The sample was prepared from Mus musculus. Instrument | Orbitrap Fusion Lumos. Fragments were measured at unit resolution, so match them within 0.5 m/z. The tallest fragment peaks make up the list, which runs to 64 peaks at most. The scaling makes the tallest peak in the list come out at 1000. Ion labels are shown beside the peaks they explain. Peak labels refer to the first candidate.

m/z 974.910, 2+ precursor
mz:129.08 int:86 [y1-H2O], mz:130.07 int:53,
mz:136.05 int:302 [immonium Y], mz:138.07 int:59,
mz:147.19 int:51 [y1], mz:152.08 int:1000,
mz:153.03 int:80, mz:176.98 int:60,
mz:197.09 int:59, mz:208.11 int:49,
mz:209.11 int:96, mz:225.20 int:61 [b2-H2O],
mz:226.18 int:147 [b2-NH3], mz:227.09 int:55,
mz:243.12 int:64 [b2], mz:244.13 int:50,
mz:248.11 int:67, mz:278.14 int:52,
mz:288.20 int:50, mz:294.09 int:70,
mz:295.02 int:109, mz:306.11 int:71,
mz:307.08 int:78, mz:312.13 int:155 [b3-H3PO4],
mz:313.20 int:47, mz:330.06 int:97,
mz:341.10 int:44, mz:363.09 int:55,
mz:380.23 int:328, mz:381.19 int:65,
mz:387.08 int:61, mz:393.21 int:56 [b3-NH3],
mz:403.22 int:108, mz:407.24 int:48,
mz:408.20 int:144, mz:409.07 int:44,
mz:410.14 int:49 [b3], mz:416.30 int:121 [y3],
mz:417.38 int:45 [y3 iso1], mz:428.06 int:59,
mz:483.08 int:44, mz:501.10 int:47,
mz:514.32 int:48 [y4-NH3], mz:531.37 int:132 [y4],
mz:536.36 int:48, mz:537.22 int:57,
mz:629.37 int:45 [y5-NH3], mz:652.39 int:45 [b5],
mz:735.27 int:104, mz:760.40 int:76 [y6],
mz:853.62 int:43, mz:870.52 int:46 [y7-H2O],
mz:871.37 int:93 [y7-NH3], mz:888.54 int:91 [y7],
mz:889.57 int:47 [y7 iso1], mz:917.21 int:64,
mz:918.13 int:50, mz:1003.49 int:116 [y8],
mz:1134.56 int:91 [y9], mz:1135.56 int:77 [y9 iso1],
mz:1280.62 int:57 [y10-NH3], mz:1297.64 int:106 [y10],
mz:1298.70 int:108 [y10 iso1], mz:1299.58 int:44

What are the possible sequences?
QNS(ph)LEYMDQNDDRLK
Confidence: 95%

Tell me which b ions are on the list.
b2, b3 and b5.